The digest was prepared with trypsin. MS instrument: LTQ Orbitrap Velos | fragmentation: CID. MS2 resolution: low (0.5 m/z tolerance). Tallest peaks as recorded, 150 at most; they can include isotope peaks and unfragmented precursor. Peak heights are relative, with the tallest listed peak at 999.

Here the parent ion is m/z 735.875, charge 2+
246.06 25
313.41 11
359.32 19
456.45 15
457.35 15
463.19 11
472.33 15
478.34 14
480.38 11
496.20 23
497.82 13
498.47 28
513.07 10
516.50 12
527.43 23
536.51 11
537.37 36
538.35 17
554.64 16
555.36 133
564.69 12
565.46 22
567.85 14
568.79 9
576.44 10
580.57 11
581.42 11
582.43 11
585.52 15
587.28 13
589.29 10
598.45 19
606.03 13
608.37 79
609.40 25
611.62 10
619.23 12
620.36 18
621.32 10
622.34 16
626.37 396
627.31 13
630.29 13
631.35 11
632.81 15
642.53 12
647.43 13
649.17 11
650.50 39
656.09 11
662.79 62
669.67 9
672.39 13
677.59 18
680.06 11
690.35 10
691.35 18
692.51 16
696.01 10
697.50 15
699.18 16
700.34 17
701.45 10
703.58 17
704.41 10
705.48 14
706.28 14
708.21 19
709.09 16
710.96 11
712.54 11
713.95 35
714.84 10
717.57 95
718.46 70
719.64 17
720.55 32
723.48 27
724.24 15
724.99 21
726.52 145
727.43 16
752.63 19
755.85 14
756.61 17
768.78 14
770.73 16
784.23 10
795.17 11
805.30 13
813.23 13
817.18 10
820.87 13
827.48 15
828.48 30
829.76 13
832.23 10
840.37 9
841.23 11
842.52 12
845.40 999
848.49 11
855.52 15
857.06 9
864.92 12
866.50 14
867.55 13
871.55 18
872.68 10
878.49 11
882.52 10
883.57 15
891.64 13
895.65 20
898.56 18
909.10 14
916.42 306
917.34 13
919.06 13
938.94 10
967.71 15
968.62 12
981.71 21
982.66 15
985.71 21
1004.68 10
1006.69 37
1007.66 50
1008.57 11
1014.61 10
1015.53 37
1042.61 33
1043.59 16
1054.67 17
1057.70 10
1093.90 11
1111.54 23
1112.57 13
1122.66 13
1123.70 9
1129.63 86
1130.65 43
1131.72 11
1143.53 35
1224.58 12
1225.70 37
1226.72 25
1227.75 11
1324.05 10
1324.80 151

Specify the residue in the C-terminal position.
That is glutamine (Q).

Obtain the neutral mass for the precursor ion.
Computed: 1469.735 Da. Method: (m/z − 1.00728) × 2.

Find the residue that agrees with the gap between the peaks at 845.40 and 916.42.
The spacing comes out at 71.02. That corresponds to alanine (A), residue mass 71.04.

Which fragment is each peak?
246.06 [y2], 527.43 [a5], 537.37 [b5-H2O], 555.36 [b5], 608.37 [b6-H2O], 626.37 [b6], 627.31 [b6+i], 723.48 [b7], 726.52 [prec-H2O²⁺], 828.48 [y8-NH3], 845.40 [y8], 895.65 [b9], 916.42 [y9], 917.34 [y9+i], 1015.53 [y10], 1111.54 [b11], 1112.57 [b11+i], 1143.53 [y11], 1225.70 [b12], 1226.72 [b12+i], 1324.80 [b13]

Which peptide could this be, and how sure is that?
- TLLQVAPGDDTNVQ (0.99)

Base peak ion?
You are looking at y8 at m/z 845.40, which corresponds to the last 8 residues (PGDDTNVQ), charge 1+.

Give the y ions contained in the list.
y2, y8, y9, y10 and y11.